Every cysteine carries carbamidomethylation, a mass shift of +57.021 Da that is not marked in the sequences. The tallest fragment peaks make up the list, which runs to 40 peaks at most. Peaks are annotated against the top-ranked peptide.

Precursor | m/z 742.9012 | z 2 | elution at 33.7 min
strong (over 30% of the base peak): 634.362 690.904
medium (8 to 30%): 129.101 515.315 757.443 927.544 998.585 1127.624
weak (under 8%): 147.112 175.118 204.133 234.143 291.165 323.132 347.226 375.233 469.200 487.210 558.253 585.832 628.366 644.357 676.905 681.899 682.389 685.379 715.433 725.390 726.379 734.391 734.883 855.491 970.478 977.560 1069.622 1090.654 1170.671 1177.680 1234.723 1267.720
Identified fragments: y1-H2O 129.101 | y1 147.112 | y2 234.143 | y3 347.226 | b4-H2O 469.200 | b4 487.210 | y5 515.315 | b5 558.253 | y12²⁺ 628.366 | y6 644.357 | y13²⁺ 685.379 | parent-NH3²⁺ 734.391 | y7 757.443 | y9 927.544 | b9 970.478 | y10 998.585 | y11 1127.624
Ranked matches:
1. DNKEAGILEPALSK: 0.99
PTMs: none
Molecular formula: C64H109N17O23
Monoisotopic mass: 1483.7882 Da
Mass error: -0.3 ppm
Intensity explained: 37%
Cleavages seen: 11 of 13
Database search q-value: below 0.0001
Measured neutral mass: 1483.788 Da
Residues the ladder does not order: G6-I7, P10-A11

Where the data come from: Sample: Caenorhabditis elegans. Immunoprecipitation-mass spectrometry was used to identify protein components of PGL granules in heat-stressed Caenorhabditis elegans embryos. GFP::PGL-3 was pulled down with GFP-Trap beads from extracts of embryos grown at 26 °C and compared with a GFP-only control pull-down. Conditions of this sample: material: embryos; treatment: heat stress (26 °C); extract: GFP-Trap immunoprecipitation. Cleavage enzyme: trypsin. MS/MS on Orbitrap Exploris 480, fragmentation by HCD.